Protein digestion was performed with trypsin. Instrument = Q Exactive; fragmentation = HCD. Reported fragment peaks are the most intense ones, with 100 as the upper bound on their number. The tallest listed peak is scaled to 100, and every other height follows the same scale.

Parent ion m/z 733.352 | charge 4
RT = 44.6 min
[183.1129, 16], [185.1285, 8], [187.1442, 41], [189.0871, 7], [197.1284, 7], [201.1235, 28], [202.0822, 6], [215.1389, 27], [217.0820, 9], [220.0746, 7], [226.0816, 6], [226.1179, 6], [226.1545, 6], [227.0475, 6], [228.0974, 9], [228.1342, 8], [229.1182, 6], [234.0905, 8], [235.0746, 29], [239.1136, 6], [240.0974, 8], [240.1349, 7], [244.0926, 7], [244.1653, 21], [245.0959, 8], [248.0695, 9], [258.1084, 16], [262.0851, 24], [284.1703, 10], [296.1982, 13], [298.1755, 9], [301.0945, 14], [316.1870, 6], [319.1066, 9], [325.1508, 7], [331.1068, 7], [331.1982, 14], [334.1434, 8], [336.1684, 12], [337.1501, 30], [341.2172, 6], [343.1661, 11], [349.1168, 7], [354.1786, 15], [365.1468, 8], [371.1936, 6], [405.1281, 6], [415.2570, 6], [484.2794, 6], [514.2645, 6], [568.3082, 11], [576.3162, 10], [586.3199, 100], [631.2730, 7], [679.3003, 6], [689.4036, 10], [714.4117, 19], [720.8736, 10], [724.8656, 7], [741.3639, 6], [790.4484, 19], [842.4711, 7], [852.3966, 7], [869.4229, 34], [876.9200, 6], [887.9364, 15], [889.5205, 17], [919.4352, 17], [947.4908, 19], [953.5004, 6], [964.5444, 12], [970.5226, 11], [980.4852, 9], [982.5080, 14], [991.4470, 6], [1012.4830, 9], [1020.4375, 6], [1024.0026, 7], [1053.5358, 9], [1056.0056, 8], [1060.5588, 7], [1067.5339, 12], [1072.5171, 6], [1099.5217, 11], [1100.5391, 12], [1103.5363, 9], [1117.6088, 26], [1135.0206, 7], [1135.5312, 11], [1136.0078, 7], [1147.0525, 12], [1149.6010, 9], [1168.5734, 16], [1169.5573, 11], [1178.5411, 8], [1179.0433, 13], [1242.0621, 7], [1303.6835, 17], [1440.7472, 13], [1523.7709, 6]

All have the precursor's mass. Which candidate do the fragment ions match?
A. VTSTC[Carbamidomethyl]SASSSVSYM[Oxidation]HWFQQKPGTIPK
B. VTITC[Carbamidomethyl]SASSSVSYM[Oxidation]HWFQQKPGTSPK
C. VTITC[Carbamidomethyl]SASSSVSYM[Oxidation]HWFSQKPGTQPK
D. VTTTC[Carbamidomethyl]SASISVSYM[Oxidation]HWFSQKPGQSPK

B fits best.

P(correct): 99%
Matched peaks: 183.11 b2-H2O, 201.12 b2, 226.15 y2-H2O, 244.17 y2, 296.20 b3-H2O, 298.18 TIT-H2O internal, 301.09 C[Carbamidomethyl]SA-H2O internal, 316.19 TIT internal, 319.11 C[Carbamidomethyl]SA internal, 331.11 TC[Carbamidomethyl]S-H2O internal, 331.20 y3, 349.12 TC[Carbamidomethyl]S internal, 415.26 b4, 568.31 y6-H2O, 586.32 y6, 714.41 y7, 720.87 y12^2, 842.47 y8, 919.44 y15^2, 953.50 y9-NH3, 970.52 y9, 980.49 y17-CH4SO^2, 1012.48 y17^2, 1024.00 y18-CH4SO^2, 1056.01 y18^2, 1099.52 y19^2, 1117.61 y10, 1135.02 y20^2, 1135.53 y20^2 13C, 1169.56 y21-H2O^2, 1178.54 y21^2, 1179.04 y21^2 13C, 1303.68 y11, 1440.75 y12, 1523.77 y13-CH4SO